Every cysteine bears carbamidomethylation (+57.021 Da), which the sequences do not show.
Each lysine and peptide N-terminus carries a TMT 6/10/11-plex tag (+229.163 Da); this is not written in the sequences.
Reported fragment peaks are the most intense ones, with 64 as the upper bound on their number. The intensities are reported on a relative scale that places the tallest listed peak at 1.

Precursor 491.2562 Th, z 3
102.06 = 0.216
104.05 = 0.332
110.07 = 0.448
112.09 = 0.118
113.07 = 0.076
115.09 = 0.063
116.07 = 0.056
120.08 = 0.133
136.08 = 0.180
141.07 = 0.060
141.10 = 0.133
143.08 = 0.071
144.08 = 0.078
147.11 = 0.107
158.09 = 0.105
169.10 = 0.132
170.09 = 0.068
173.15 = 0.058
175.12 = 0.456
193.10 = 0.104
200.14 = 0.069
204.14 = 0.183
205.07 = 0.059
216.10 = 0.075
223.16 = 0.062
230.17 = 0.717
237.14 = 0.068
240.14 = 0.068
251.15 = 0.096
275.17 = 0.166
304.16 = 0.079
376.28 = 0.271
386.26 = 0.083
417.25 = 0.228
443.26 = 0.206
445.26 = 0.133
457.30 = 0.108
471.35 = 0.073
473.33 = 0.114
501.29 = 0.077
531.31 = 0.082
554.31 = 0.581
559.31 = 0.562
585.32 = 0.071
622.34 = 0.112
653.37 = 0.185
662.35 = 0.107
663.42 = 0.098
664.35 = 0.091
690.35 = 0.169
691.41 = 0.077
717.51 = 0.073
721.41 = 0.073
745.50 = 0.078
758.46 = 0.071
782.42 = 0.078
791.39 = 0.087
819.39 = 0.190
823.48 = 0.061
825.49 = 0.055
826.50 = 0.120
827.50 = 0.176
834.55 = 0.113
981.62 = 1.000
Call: GTGNMEVHLER
Match confidence: near certain
Elemental formula: C58[13C]4H103N18[15N]O20S; Monoisotopic mass: 1470.7452 Da; Precursor mass error: +1.1 ppm; Order not fixed by the main ion series: G1-G3
Fragment annotation: y1+ (175.12), y2+ (304.16), y3+ (417.25), y4+ (554.31), y5+ (653.37), y6+ (782.42), b3+ (445.26), b4+ (559.31), b5+ (690.35), b6+ (819.39), y1-NH3+ (158.09), a4+ (531.31), a5+ (662.35), a6+ (791.39), imm E (102.06), imm M (104.05), imm H (110.07), imm R-NH3 (112.09), cleaved tag (230.17)

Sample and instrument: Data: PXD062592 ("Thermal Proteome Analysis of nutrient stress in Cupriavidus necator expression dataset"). Biological source: Cupriavidus necator H16. Conditions of this sample: strain: H16; material: cells. Peptides were produced with trypsin as the protease. Instrument of acquisition: Q Exactive. These are deconvoluted peaks, so an ion of higher charge, the precursor included, can appear at its 1+ m/z.